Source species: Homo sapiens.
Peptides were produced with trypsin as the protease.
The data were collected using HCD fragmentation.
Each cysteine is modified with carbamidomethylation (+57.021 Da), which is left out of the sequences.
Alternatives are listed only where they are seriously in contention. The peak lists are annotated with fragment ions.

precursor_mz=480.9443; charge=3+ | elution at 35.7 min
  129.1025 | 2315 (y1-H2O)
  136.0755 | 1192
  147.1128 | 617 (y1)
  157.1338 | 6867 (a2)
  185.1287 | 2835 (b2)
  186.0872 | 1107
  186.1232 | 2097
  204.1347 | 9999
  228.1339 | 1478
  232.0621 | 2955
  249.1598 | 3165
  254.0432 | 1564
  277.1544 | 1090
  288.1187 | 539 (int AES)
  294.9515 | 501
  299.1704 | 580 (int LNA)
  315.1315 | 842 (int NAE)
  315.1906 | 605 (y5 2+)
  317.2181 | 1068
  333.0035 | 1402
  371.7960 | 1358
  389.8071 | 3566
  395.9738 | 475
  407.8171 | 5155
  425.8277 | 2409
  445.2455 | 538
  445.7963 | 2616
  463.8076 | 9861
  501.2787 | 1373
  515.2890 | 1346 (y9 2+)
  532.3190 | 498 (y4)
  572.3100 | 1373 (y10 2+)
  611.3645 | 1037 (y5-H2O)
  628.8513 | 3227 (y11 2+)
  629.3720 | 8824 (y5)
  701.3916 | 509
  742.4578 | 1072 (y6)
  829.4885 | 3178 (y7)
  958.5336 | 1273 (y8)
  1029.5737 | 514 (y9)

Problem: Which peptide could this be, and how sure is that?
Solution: ALLNAESLPTQRK
How sure: 99%

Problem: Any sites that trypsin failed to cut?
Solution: Missed after R12; count 1.